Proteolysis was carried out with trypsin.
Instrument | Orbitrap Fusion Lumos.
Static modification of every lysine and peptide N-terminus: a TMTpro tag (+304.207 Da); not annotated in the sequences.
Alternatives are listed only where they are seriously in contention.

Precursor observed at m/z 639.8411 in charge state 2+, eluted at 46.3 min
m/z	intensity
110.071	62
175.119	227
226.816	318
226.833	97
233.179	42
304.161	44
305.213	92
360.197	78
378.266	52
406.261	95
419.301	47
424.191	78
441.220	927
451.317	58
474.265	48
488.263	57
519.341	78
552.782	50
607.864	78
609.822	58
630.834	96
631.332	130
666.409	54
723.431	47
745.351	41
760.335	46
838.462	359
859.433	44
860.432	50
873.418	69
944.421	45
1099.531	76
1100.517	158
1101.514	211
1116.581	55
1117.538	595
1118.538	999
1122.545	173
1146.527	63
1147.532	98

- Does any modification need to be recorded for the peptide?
  None.

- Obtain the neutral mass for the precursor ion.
  1277.668 Da, calculated as (m/z − 1.00728) × 2.

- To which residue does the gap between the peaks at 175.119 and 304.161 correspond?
  The distance between the peaks is 129.042, which fits the residue mass of glutamate (E), 129.043.

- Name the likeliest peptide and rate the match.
  TLFGDHER
Match confidence: 99%

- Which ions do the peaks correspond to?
  110.071 Imm-H; 175.119 y1+; 304.161 y2+; 305.213 intact tag; 378.266 a1+; 406.261 b1+; 424.191 y3-NH3+; 441.220 y3+; 488.263 b6++; 519.341 b2+; 552.782 b7++; 630.834 precursor-H2O++; 631.332 precursor-NH3++; 666.409 b3+; 723.431 b4+; 760.335 y6+; 838.462 b5+; 873.418 y7+

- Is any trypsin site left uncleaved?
  No missed cleavages.

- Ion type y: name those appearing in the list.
  y1, y2, y3, y6 and y7.

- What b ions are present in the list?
  b1, b2, b3, b4, b5, b6 and b7.

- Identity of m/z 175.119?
  Peak m/z 175.119 -> y1+: the last residue (R), charge 1+.